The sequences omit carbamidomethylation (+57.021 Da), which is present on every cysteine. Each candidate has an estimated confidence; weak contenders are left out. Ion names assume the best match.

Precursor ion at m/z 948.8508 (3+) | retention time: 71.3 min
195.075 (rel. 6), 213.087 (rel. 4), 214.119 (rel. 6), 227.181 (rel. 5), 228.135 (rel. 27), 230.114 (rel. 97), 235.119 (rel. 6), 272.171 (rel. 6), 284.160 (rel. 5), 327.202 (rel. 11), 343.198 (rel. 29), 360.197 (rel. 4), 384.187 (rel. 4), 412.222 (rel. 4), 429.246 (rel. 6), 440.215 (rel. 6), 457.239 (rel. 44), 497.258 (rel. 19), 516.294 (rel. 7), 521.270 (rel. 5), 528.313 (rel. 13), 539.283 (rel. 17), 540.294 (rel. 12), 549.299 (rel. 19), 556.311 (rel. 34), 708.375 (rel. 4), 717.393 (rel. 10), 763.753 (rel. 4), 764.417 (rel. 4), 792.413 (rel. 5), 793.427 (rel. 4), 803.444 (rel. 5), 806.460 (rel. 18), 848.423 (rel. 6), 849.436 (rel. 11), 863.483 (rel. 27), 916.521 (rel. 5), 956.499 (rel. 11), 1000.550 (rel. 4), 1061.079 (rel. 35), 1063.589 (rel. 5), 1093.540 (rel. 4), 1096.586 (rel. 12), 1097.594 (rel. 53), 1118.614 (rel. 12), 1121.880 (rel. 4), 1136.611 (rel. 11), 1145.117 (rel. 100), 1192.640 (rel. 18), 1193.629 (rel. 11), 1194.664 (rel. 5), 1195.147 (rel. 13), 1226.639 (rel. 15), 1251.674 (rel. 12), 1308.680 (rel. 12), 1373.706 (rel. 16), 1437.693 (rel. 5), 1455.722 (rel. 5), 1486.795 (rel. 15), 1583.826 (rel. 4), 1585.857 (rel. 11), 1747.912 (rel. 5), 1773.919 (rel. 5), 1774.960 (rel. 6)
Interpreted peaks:
1145.117: y(21) 2+
230.114: b(2)
1097.594: y(10)
457.239: b(4)
1061.079: y(19) 2+
556.311: b(5)
343.198: b(3)
228.135: internal-LN
863.483: y(8)
549.299: y(10) 2+
497.258: y(4)
806.460: y(7)
539.283: b(5)-NH3
1373.706: y(12)
1226.639: y(11)
1486.795: y(13)
528.313: a(5)
1096.586: y(20) 2+
1251.674: y(23) 2+
1585.857: y(14)
1136.611: y(21)-NH3 2+
327.202: internal-LNV
516.294: internal-PAPLH
214.119: internal-NV
235.119: internal-PH
440.215: b(4)-NH3
429.246: a(4)
1747.912: b(16)
803.444: b(8)-H2O
1773.919: y(16)
1194.664: y(22) 2+
916.521: b(9)-H2O
793.427: y(14) 2+
360.197: y(3)
1000.550: y(9)
213.087: b(2)-NH3
Best candidate: TQLNVPAPLHSTVLFEPHGPLVHANR (0.99)
Modified residues: none
Calculated mass: 2843.5195 Da
Intensity explained: 78%
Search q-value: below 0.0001
Protein's organism: Myxococcus xanthus
Measured neutral mass: 2843.531 Da
Order taken from the database: T1-Q2, P8-H10, S11-T12, P20-V22, A24-R26

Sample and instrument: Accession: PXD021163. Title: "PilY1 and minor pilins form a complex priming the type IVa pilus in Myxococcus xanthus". The sample was obtained from Myxococcus xanthus DK 1622. The sample: strain: DK1622 derivative. Proteolysis: trypsin. Spectrometer: Q Exactive.